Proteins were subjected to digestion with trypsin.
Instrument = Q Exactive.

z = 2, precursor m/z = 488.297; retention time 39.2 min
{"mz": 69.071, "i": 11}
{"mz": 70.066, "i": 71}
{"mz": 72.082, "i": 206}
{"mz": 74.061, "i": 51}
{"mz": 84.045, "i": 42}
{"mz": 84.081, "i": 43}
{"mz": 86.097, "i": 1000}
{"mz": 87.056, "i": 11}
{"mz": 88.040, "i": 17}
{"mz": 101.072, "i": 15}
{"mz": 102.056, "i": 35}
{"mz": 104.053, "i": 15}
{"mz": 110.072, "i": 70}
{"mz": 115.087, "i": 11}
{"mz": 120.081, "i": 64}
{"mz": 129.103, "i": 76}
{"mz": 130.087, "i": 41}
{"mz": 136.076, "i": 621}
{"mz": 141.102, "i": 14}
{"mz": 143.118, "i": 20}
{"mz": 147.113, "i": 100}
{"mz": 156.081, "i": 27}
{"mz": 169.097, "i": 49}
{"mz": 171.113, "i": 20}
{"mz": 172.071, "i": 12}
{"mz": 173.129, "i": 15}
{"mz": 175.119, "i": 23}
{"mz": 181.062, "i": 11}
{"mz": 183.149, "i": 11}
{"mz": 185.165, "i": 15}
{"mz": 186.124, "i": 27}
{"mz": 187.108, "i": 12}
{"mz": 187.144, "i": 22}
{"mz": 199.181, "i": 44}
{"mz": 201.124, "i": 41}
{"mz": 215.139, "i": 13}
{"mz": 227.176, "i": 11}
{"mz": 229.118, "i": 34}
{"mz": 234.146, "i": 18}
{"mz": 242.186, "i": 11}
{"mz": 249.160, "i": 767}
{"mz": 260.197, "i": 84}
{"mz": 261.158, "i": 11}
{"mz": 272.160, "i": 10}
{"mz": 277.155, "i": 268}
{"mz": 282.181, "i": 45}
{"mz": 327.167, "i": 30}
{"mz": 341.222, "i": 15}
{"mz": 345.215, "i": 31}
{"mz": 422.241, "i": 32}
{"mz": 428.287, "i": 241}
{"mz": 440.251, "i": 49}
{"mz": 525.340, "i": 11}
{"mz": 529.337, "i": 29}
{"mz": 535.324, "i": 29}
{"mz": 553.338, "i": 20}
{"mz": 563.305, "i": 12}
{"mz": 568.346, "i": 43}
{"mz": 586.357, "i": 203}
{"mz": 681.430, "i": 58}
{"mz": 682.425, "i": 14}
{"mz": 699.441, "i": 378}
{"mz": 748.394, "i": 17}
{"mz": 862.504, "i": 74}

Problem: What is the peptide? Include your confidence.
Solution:
* LYLGTPALK | 99%

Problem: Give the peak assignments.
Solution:
| m/z | ion |
|---|---|
| 70.07 | imm(P) |
| 74.06 | imm(T) |
| 84.08 | imm(K-NH3) |
| 86.10 | imm(L/I) |
| 129.10 | y1-H2O |
| 130.09 | y1-NH3 |
| 136.08 | imm(Y) |
| 141.10 | internal-PA-CO |
| 143.12 | internal-LG-CO |
| 147.11 | y1 |
| 169.10 | internal-PA |
| 171.11 | internal-LG |
| 242.19 | y2-H2O |
| 249.16 | a2 |
| 260.20 | y2 |
| 272.16 | internal-LGT |
| 277.16 | b2 |
| 282.18 | internal-PAL |
| 327.17 | internal-GTPA |
| 341.22 | y7-H2O²⁺ |
| 428.29 | y4 |
| 529.34 | y5 |
| 568.35 | y6-H2O |
| 586.36 | y6 |
| 681.43 | y7-H2O |
| 682.43 | y7-H2O 13C |
| 699.44 | y7 |
| 862.50 | y8 |

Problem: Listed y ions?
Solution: y1, y2, y4, y5, y6, y7 and y8.

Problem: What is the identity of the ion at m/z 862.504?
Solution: It is y8 at m/z 862.504: the last 8 residues (YLGTPALK), charge 1+.